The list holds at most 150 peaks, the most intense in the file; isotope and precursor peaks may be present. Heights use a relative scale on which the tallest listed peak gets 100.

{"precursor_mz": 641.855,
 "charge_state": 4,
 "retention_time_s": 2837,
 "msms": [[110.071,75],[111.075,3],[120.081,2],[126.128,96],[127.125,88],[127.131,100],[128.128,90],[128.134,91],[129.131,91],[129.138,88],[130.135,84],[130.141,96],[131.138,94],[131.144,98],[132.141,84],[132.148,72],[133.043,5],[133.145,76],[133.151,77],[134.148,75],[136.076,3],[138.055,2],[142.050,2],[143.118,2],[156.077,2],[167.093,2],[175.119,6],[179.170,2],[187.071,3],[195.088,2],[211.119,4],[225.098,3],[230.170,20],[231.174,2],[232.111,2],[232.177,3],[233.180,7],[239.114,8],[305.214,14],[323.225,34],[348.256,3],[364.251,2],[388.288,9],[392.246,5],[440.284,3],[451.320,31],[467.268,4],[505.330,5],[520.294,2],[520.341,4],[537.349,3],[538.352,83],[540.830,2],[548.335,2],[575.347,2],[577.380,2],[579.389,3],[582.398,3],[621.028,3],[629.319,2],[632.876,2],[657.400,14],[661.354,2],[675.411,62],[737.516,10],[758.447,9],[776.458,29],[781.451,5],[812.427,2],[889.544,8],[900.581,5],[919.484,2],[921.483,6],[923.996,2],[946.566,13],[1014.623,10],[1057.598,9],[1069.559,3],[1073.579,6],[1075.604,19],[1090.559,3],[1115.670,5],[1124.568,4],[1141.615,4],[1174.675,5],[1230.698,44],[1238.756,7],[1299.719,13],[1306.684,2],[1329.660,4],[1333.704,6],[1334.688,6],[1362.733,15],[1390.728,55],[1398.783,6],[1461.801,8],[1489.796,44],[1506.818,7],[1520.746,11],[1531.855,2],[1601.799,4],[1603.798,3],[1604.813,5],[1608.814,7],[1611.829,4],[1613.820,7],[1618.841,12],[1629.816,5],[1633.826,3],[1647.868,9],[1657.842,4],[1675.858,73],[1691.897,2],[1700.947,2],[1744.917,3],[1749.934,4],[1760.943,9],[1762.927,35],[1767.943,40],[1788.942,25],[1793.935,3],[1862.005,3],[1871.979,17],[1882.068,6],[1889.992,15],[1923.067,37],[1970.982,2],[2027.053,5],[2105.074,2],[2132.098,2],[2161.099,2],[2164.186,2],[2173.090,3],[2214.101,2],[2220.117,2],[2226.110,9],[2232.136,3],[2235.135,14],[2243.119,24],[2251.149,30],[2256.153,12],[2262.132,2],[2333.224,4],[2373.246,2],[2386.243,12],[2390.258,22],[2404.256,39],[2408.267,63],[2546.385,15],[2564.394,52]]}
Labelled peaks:
| m/z | ion |
|---|---|
| 110.071 | imm H |
| 111.075 | imm H isotope |
| 126.128 | reporter |
| 127.125 | reporter |
| 127.131 | reporter |
| 128.128 | reporter |
| 128.134 | reporter |
| 129.131 | reporter |
| 129.138 | reporter |
| 130.135 | reporter |
| 130.141 | reporter |
| 131.138 | reporter |
| 131.144 | reporter |
| 132.141 | reporter |
| 132.148 | reporter |
| 133.043 | imm C(cam) |
| 133.145 | reporter |
| 133.151 | reporter |
| 134.148 | reporter |
| 136.076 | imm Y |
| 187.071 | internal-Q[+0.9840]G |
| 211.119 | internal-TH-CO |
| 225.098 | internal-HS |
| 239.114 | internal-TH |
| 305.214 | tag ion |
| 451.320 | y1 |
| 520.341 | y2-H2O |
| 538.352 | y2 |
| 657.400 | y3-H2O |
| 675.411 | y3 |
| 737.516 | b1 |
| 758.447 | y4-H2O |
| 776.458 | y4 |
| 889.544 | y5 |
| 900.581 | b2 |
| 946.566 | y6 |
| 1014.623 | b3 |
| 1057.598 | y7-H2O |
| 1075.604 | y7 |
| 1115.670 | b4 |
| 1174.675 | y8 |
| 1230.698 | b5 |
| 1362.733 | a6 |
| 1390.728 | b6 |
| 1461.801 | a7 |
| 1489.796 | b7 |
| 1601.799 | b8-NH3 |
| 1618.841 | b8 |
| 1647.868 | a9 |
| 1657.842 | b9-H2O |
| 1675.858 | b9 |
| 1760.943 | a10 |
| 1788.942 | b10 |
| 1862.005 | a11 |
| 1871.979 | b11-H2O |
| 1889.992 | b11 |
| 2027.053 | b12 |
| 2564.394 | precursor |
Match: [+304.2071]-K[+304.2071]YNTDC[+57.0215]VQ[+0.9840]GLTHSK[+304.2071] [confident]
PTMs: a TMTpro tag on the N-terminus, a TMTpro tag on K1, carbamidomethylation on C6, deamidation on Q8 and a TMTpro tag on K14
Molecular formula: C93[13C]21H185N23[15N]6O34S
Explained intensity: 77%
Cleavages seen: 13 of 13
From protein: Sodium/potassium-transporting ATPase subunit alpha-3 (Atp1a3, P06687)
Protein positions: 44-57

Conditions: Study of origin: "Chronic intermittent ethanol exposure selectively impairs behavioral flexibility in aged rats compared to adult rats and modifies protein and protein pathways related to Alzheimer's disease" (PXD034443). Source organism: Rattus norvegicus. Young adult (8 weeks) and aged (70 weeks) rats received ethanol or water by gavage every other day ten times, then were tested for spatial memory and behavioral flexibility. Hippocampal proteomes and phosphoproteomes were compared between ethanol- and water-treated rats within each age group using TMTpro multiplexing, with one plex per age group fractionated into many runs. Sample details: material: hippocampus; time: young adult (8 weeks old at start); tmt mix: ethanol gavage and water gavage rats; fraction: 7. Enzymatic digestion was performed using trypsin. The measurements were made on Q Exactive HF.